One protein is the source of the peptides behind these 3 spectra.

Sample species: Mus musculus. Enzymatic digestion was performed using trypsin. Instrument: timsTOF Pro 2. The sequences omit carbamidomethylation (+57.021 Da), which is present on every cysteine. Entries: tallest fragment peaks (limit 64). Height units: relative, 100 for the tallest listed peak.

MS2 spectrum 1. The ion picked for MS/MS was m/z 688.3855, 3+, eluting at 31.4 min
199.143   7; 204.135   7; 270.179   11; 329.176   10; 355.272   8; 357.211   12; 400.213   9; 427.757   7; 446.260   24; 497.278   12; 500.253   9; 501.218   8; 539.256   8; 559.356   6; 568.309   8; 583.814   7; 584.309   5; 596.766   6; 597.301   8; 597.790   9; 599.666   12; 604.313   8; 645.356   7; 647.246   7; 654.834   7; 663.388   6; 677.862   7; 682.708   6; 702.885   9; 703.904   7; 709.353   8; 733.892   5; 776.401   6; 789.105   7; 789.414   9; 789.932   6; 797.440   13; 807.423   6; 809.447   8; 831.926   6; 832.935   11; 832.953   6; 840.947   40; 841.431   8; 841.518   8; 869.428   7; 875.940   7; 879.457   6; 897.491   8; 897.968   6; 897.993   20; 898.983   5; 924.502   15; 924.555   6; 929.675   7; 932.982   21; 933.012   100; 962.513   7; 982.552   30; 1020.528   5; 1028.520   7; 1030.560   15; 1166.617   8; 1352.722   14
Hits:
1. VVALSQLSVHNENLLLEGK	almost certain, 99%
Peaks accounted for:
  199.143 b2
  204.135 y2
  270.179 b3
  446.260 y4
  559.356 y5
  583.814 y10^2+
  682.708 p-NH3^3+
  797.440 y14^2+
  809.447 b15^2+
  840.947 y15^2+
  897.491 y16^2+
  924.502 y17-NH3^2+
  933.012 y17^2+
  982.552 y18^2+
  1166.617 y10
  1352.722 y12

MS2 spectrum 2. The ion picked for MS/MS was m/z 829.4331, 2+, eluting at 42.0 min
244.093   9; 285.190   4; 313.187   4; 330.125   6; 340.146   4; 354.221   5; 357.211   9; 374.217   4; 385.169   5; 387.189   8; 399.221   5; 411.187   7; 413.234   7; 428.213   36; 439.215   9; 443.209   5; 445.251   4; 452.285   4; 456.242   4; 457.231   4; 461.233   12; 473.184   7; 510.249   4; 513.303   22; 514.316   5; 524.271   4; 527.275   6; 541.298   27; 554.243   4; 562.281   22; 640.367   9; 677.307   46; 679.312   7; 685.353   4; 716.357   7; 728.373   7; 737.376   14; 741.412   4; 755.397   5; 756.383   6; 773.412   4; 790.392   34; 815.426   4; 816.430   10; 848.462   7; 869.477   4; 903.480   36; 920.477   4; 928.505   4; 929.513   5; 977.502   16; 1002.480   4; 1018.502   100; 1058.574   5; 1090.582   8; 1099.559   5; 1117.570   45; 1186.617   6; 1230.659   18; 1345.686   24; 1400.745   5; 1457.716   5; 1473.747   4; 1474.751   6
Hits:
1. ALQDLVDLLDTGQEK	almost certain, 99%
Peaks accounted for:
  244.093 int. QD
  285.190 a3
  313.187 b3
  387.189 y3-NH3
  411.187 b4-NH3
  428.213 b4
  456.242 int. QDLV
  457.231 int. DLLD
  461.233 y4
  513.303 a5
  524.271 b5-NH3
  541.298 b5
  562.281 y5
  640.367 b6
  677.307 y6
  728.373 y13-H2O^2+
  737.376 y13^2+
  755.397 b7
  790.392 y7
  903.480 y8
  1018.502 y9
  1099.559 y10-H2O
  1117.570 y10
  1230.659 y11
  1345.686 y12
  1473.747 y13
  1474.751 y13 13C
Another precursor seems to contribute: GVVTIEQIVDTLPDR [z=2] - b4 357.211, y6 716.357, y7 815.426, y8 928.505

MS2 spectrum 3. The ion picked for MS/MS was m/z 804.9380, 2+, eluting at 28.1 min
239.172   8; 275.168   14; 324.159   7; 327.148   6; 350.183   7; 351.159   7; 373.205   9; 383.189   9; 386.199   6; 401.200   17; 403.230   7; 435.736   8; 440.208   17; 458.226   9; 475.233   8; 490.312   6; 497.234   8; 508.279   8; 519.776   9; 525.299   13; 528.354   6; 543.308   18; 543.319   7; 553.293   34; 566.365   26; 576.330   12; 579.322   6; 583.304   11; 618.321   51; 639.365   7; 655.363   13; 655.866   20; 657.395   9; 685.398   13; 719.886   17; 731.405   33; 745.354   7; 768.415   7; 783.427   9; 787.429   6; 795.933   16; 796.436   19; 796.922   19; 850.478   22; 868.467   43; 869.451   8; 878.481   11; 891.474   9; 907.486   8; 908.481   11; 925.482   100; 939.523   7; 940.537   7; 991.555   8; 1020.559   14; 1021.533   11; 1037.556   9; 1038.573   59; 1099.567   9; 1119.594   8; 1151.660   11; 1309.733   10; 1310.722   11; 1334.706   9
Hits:
1. GLEGTILGHLSQQQK	almost certain, 99%
Peaks accounted for:
  275.168 y2
  386.199 y3-NH3
  401.200 int. LEGT
  403.230 y3
  440.208 b5-H2O
  458.226 b5
  553.293 b6-H2O
  576.330 y10^2+
  618.321 y5
  655.363 y12^2+
  655.866 y12^2+ 13C
  719.886 y13^2+
  731.405 y6
  795.933 p-H2O^2+
  796.436 p-NH3^2+
  850.478 a9
  868.467 y7
  878.481 b9
  907.486 y8-H2O
  925.482 y8
  991.555 b10
  1020.559 y9-H2O
  1021.533 y9-NH3
  1038.573 y9
  1151.660 y10
  1309.733 y12
  1334.706 b13

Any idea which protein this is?
Nesprin-1 (Syne1, Q6ZWR6).